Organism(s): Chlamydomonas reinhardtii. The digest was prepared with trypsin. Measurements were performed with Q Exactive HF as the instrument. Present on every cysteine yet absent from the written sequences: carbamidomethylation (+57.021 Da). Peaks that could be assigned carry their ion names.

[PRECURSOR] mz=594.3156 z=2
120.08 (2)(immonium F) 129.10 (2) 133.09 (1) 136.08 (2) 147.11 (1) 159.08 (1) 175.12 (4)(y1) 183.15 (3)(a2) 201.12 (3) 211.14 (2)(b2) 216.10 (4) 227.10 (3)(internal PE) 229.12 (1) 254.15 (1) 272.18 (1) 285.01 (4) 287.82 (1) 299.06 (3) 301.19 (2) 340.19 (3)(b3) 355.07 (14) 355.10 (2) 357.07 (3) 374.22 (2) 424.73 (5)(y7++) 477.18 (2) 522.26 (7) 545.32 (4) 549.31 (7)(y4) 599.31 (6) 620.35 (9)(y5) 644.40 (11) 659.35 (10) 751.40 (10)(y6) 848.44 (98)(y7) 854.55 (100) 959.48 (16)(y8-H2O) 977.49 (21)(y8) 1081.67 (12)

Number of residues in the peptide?
The peptide is 10 residues long.

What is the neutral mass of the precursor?
1186.617 Da, found by subtracting 1.00728 from the m/z and multiplying the difference by 2.

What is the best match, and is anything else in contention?
LPEPMAFLNR (high, 99%)
Probably co-isolated: TGGLGDVTGGLPIELVKR [z=3] - b2 (159.08) | b3 (216.10) | y5 (644.40) | y7 (854.55) | y10 (1081.67)